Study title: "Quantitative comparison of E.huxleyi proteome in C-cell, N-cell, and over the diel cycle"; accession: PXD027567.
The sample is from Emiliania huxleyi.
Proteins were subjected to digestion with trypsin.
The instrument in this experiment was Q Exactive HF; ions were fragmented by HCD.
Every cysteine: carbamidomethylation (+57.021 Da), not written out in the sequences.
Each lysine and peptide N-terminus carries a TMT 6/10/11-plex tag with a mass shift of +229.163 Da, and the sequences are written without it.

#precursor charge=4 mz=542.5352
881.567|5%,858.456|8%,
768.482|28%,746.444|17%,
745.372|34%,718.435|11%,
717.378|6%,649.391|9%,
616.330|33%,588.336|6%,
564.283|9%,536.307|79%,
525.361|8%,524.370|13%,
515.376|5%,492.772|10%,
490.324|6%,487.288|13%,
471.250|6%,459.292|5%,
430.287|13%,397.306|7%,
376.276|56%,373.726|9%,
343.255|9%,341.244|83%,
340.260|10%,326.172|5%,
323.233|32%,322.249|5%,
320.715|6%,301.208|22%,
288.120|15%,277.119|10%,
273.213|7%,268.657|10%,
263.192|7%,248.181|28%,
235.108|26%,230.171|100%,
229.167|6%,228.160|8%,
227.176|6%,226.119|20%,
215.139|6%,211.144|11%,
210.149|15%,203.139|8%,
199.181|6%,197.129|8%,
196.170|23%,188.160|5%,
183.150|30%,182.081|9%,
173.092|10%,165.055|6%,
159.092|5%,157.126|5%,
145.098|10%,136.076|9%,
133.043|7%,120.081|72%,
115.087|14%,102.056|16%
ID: AWEELTADFEPLCK
Conf.: near certain, 99%
Competing matches: none
Formula: C93[13C]8H153N19[15N]2O29S
Theoretical neutral mass: 2166.1073 Da
Bonds covered: 9 of 13
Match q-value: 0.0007
Precursor neutral mass: 2166.112 Da
Fragment ions:
376.276	y_1
536.307	y_2
268.657	y_2++
649.391	y_3
746.444	y_4
373.726	y_4++
301.208	b_1
487.288	b_2
616.330	b_3
745.372	b_4
858.456	b_5
273.213	a_1
459.292	a_2
588.336	a_3
717.378	a_4
288.120	int(TAD)
102.056	Imm-E
120.081	Imm-F
133.043	Imm-C(cam)
159.092	Imm-W
230.171	tag ion